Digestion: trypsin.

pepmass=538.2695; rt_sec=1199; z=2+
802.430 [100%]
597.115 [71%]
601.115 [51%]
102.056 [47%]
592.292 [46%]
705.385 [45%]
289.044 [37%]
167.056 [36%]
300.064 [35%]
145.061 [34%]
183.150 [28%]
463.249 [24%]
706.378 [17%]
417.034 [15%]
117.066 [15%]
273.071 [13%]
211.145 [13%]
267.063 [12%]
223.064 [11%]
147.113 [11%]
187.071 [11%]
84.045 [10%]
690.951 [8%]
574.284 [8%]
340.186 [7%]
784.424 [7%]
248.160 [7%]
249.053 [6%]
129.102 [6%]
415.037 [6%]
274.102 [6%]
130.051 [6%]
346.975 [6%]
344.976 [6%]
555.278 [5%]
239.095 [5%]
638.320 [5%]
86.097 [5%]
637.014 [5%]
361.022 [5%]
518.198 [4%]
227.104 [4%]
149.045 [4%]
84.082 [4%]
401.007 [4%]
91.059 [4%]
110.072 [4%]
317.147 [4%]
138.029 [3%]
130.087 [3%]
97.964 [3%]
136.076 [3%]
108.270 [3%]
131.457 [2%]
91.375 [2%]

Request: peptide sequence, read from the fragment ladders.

The precursor appears at m/z 538.2695 with charge 2+; its neutral mass is 1074.524 Da.

y-ion series, C-terminus onward, starting at 19.018 (water plus a proton):
y1 147.113: +128.095 = K
y2 248.160: +101.047 = T
y4 463.249: +215.089 = a gap that fits N + T, or Q + S (order open)
y5 592.292: +129.043 = E
y6 705.385: +113.093 = L/I
y7 802.430: +97.045 = P
Remainder from the last y ion to MH+: 273.10 = a gap that fits C(+57.02) + L/I, or S + W (order open)

b-ion ladder, read starting at the N-terminus, from a single proton (1.007):
b2 145.061: +144.054 = a gap that fits G + S (order open)
b3 274.102: +129.041 = E

Result: <144.054>EPLE<215.089>TK, incomplete where a mass is shown. I and L are not distinguished.

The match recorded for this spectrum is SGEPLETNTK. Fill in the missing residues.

144.054 Da is SG, whose residues add up to 144.053.
215.089 Da is TN, whose residues add up to 215.091.
The peptide's calculated mass is 1074.519 Da.

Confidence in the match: 0.99
Annotation: 802.430 [y7], 102.056 [immonium E], 592.292 [y5], 705.385 [y6], 145.061 [b2], 463.249 [y4], 117.066 [a2], 147.113 [y1], 84.045 [immonium E-H2O], 574.284 [y5-H2O], 340.186 [internal EPL], 784.424 [y7-H2O], 248.160 [y2], 129.102 [y1-H2O], 274.102 [b3], 555.278 [internal PLETN], 86.097 [immonium L/I], 84.082 [immonium K-NH3], 317.147 [internal TNT], 130.087 [y1-NH3]